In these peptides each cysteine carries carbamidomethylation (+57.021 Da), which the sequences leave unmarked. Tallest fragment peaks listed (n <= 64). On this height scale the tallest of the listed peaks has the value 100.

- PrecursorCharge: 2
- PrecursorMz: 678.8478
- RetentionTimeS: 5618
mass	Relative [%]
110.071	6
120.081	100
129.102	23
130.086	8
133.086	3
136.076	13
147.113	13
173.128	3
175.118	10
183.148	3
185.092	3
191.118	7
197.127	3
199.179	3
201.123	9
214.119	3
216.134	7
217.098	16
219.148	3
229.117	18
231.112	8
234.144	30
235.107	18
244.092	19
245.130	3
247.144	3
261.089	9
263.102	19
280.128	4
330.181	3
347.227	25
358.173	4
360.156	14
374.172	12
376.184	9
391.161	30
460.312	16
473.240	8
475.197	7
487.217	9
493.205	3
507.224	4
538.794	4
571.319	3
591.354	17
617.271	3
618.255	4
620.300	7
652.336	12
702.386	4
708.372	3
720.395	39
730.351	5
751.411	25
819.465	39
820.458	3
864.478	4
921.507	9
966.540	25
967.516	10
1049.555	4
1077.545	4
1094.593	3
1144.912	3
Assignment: FDQFVEMLLSK
Conf.: high
PTMs: none; Chemical formula: C63H97N13O18S; Monoisotopic mass: 1355.6795 Da; Precursor error: +1.1 ppm; Bonds covered: 9 of 10; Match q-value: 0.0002; Protein: Succinate-semialdehyde dehydrogenase, mitochondrial (412305, A0A7M7R8U8); Species: Apis mellifera; Observed mass: 1355.681 Da; Residues the ladder does not order: F1-D2
Annotation: 120.081 is immonium F | 129.102 is y1-H2O | 130.086 is y1-NH3 | 147.113 is y1 | 173.128 is internal LS-CO | 201.123 is internal LS | 216.134 is y2-H2O | 219.148 is internal FV-CO | 229.117 is internal VE | 234.144 is y2 | 235.107 is a2 | 244.092 is internal DQ | 245.130 is internal ML | 247.144 is internal FV | 261.089 is internal EM | 263.102 is b2 | 347.227 is y3 | 358.173 is internal FVE-H2O | 360.156 is internal VEM | 374.172 is internal EML | 376.184 is internal FVE | 391.161 is b3 | 460.312 is y4 | 473.240 is internal VEML | 507.224 is internal FVEM | 538.794 is y9-H2O++ | 591.354 is y5 | 702.386 is y6-H2O | 720.395 is y6 | 819.465 is y7 | 966.540 is y8 | 1094.593 is y9

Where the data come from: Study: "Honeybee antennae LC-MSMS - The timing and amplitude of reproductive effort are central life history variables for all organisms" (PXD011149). Source organism: Apis mellifera. Digestion: trypsin. The measurements were made on Q Exactive.